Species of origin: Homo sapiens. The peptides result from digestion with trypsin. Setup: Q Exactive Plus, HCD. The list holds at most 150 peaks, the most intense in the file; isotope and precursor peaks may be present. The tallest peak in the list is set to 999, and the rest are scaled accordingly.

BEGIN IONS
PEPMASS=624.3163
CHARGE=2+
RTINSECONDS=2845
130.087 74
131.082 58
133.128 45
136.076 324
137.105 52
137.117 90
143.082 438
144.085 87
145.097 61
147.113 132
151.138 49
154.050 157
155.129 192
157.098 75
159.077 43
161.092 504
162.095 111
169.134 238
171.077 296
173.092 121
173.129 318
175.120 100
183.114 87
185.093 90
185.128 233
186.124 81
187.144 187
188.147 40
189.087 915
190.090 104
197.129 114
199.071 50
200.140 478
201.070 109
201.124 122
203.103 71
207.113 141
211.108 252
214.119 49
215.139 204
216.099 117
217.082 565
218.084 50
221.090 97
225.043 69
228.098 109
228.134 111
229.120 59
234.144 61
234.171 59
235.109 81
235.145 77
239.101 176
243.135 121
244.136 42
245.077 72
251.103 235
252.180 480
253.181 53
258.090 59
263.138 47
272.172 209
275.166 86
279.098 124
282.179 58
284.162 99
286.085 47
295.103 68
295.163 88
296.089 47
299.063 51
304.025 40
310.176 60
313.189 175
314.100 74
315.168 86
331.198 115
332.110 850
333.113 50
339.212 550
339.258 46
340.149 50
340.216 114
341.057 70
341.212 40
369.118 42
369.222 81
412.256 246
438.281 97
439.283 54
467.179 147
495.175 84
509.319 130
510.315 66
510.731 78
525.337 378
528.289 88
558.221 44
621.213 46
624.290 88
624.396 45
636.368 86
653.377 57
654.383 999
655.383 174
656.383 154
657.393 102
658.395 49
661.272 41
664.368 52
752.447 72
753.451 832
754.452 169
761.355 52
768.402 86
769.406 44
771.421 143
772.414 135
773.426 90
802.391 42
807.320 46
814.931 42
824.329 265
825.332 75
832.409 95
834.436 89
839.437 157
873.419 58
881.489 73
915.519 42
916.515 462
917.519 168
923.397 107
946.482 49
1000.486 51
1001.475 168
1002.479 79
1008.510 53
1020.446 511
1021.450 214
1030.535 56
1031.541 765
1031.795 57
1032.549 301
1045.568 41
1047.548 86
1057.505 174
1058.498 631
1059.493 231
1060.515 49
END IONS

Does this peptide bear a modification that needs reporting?
Yes. To be listed: a heavy SILAC label on R10.

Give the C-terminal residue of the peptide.
It is arginine (R).

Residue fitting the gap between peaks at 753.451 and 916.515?
It works out to 163.064, which fits tyrosine (Y) (residue mass 163.063).

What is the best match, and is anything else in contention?
SEDYVELVQR[Label:13C(6)15N(4)] (0.90)

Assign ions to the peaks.
185.128	y1
313.189	y2
412.256	y3
525.337	y4
654.383	y5
753.451	y6
916.515	y7
1031.541	y8
217.082	b2
332.110	b3
495.175	b4
636.368	y5-H2O
199.071	b2-H2O
314.100	b3-H2O
189.087	a2
467.179	a4
136.076	imm Y
190.090	a2 isotope
218.084	b2 isotope
333.113	b3 isotope
655.383	y5 isotope
754.452	y6 isotope
917.519	y7 isotope
1032.549	y8 isotope

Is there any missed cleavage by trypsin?
There are none.

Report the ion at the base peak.
The m/z 654.383 peak is y5, meaning the last 5 residues (ELVQR), charge 1+.

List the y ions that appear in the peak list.
y1, y2, y3, y4, y5, y6, y7 and y8.